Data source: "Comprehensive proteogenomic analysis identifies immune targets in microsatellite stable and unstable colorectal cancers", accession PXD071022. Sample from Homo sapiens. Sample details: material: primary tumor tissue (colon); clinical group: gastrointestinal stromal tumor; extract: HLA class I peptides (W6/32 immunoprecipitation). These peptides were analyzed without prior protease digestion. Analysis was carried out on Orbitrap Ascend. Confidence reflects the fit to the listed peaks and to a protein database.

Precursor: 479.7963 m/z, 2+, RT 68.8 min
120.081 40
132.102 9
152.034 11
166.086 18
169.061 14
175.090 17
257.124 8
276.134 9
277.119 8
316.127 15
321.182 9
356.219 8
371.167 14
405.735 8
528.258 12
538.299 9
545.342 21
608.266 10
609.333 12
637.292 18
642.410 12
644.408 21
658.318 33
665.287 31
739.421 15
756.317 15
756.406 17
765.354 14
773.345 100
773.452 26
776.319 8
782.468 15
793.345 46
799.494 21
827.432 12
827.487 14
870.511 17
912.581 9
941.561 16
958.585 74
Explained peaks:
mz,ion
120.081,Imm-F
132.102,y1
405.735,b7-NH3(2+)
642.410,b5
739.421,b6-NH3
799.494,a7
827.487,b7
958.585,prec
Best candidate: RPKFLNAL - moderate
Neutral mass: 957.578 Da